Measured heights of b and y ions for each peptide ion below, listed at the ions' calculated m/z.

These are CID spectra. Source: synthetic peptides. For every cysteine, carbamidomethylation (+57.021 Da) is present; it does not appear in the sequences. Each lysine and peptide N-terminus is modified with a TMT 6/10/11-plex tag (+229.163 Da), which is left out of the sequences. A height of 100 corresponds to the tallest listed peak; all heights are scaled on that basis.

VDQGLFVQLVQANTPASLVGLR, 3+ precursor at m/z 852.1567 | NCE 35
288.203=3 [y2]; 329.239=3 [b1]; 345.224=23 [y3]; 358.227=2 [y7++]; 444.266=17 [b2]; 457.277=8 [y9++];
514.298=5 [y10++]; 549.817=5 [y11++]; 557.377=15 [y5]; 572.324=8 [b3]; 613.846=12 [y12++]; 629.346=10 [b4];
644.409=12 [y6]; 663.380=17 [y13++]; 715.446=18 [y7]; 719.922=23 [y14++]; 742.430=32 [b5]; 783.952=20 [y15++];
812.499=100 [y8]; 833.486=40 [y16++]; 889.498=23 [b6]; 907.020=3 [y17++]; 913.547=20 [y9]; 963.562=3 [y18++];
988.567=22 [b7]; 992.073=8 [y19++]; 1027.589=32 [y10]; 1098.627=28 [y11]; 1113.616=17 [y21++]; 1116.625=23 [b8];
1226.685=12 [y12]; 1229.709=15 [b9]; 1325.754=8 [y13]; 1328.778=28 [b10]; 1438.838=2 [y14]; 1456.836=8 [b11];
1527.873=7 [b12]; 1641.916=8 [b13]; 1742.964=2 [b14]

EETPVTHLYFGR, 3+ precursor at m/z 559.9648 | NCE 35
175.119=2 [y1]; 232.140=2 [y2]; 359.213=2 [b1]; 379.209=17 [y3]; 396.711=40 [y6++]; 447.235=27 [y7++];
488.255=15 [b2]; 496.769=1 [y8++]; 512.269=40 [b7++]; 542.272=100 [y4]; 545.296=26 [y9++]; 568.811=19 [b8++];
589.303=36 [b3]; 595.819=11 [y10++]; 650.343=14 [b9++]; 655.356=81 [y5]; 660.341=2 [y11++]; 686.356=1 [b4];
723.877=4 [b10++]; 752.388=5 [b11++]; 785.424=36 [b5]; 792.415=27 [y6]; 886.472=43 [b6]; 893.463=19 [y7];
992.531=2 [y8]; 1089.584=1 [y9]

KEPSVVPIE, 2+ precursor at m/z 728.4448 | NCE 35
261.145=1 [y2]; 358.197=23 [y3]; 450.781=9 [b4++]; 457.266=3 [y4]; 500.316=38 [b5++]; 549.850=100 [b6++];
587.428=4 [b1]; 598.376=12 [b7++]; 654.918=41 [b8++]; 716.471=7 [b2]; 740.419=2 [y7]; 900.555=1 [b4];
999.624=12 [b5]; 1098.692=66 [b6]

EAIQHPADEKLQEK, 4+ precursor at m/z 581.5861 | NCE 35
359.213=2 [b1]; 376.276=7 [y1]; 404.729=22 [b5++]; 430.250=5 [b2]; 453.256=2 [b6++]; 488.774=5 [b7++];
505.318=9 [y2]; 505.964=68 [y9+++]; 526.628=6 [b10+++]; 543.334=11 [b3]; 546.288=9 [b8++]; 551.651=8 [y10+++];
552.363=9 [y5++]; 564.322=9 [b11+++]; 607.009=4 [b12+++]; 610.809=1 [b9++]; 616.884=19 [y6++]; 633.377=6 [y3];
650.023=4 [b13+++]; 655.711=2 [y13+++]; 671.393=49 [b4]; 674.398=14 [y7++]; 709.916=10 [y8++]; 746.461=4 [y4];
758.443=100 [y9++]; 808.451=25 [b5]; 826.972=6 [y10++]

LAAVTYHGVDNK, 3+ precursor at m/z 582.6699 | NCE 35
343.254=4 [b1]; 376.276=11 [y1]; 414.291=4 [b2]; 449.751=33 [y6++]; 485.328=13 [b3]; 490.319=49 [y2];
493.287=33 [b7++]; 521.798=89 [b8++]; 531.282=5 [y7++]; 571.332=33 [b9++]; 584.397=1 [b4]; 605.346=48 [y3];
628.845=51 [b10++]; 685.445=35 [b5]; 702.378=6 [y11++]; 704.414=21 [y4]; 761.435=100 [y5]; 848.508=46 [b6];
898.494=8 [y6]; 985.567=2 [b7]